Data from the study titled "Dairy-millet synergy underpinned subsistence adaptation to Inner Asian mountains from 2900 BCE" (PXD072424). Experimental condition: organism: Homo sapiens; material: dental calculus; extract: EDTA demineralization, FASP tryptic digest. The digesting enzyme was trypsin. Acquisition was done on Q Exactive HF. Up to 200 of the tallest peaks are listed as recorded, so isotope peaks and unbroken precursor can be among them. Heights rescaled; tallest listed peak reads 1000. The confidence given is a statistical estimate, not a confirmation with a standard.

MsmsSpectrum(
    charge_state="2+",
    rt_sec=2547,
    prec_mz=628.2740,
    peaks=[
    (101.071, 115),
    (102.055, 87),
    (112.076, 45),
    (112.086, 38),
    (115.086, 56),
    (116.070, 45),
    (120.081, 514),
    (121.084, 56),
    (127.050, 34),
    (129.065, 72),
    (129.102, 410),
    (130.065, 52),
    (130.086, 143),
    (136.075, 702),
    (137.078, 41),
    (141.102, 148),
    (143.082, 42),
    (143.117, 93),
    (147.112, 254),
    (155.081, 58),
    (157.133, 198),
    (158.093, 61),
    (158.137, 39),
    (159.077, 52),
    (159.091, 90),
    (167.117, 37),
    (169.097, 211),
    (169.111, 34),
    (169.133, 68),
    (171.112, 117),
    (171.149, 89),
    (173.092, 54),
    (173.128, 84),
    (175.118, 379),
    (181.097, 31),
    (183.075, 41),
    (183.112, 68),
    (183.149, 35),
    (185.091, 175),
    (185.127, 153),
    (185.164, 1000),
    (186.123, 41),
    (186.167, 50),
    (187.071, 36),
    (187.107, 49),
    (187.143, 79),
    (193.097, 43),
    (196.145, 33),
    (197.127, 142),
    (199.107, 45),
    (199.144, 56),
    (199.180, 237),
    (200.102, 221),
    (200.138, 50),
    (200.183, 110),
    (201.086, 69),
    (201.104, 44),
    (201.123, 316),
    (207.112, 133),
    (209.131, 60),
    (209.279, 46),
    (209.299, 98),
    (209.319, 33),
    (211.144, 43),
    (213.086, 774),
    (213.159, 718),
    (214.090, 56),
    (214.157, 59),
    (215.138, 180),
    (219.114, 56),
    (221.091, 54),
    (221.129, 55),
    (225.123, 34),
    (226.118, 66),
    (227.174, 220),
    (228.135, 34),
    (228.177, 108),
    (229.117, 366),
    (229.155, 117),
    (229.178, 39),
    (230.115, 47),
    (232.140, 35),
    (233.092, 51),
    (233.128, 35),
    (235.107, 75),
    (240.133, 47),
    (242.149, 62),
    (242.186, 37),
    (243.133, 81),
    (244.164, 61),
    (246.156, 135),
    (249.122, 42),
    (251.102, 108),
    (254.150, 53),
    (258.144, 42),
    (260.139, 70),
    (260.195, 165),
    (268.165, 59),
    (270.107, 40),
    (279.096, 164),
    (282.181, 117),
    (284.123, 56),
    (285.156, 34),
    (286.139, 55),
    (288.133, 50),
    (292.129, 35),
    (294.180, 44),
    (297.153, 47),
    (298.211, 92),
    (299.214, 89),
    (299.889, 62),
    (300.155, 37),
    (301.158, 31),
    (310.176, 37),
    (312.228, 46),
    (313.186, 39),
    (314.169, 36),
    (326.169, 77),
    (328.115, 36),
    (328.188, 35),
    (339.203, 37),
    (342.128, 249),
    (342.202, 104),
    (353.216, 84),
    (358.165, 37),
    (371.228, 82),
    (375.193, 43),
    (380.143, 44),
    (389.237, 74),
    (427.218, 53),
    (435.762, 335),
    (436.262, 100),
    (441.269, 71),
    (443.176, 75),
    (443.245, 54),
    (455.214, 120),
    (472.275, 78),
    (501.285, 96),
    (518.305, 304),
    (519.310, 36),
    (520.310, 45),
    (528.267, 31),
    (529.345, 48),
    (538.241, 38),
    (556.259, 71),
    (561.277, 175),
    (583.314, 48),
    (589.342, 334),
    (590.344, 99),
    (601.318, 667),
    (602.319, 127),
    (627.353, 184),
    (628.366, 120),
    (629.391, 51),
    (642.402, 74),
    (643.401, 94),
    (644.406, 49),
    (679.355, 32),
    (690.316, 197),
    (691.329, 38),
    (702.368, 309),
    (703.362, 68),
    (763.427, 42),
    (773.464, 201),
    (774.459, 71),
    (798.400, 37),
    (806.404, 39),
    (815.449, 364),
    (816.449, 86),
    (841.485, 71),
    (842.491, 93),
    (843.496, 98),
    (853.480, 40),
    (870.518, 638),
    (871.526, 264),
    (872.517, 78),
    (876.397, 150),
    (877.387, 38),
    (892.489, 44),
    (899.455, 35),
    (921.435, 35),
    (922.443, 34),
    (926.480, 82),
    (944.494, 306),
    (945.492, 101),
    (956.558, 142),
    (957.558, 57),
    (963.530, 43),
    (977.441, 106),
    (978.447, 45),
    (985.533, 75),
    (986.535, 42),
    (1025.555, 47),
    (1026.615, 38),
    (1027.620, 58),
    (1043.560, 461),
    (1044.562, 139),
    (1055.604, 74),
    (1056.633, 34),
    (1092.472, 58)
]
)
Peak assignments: y1 (175.118), y2 (246.156), y3 (375.193), y4 (561.277), y5 (690.316), y6 (876.397), y7 (977.441), y8 (1092.472), b2 (279.096), b3 (380.143), y1-NH3 (158.093), a2 (251.102), E immonium (102.055), R-NH3 immonium (112.086), Y immonium (136.075), W immonium (159.091), Y immonium iso1 (137.078), y7 iso1 (978.447)
Match: YDTWEWEAR
ID confidence: high, 90%
Other candidates: n/a
Elemental formula: C58H74N14O18 | Monoisotopic mass: 1254.5306 Da | Mass error: +2.3 ppm | Measured neutral mass: 1254.533 Da | Stretches of unproven order: none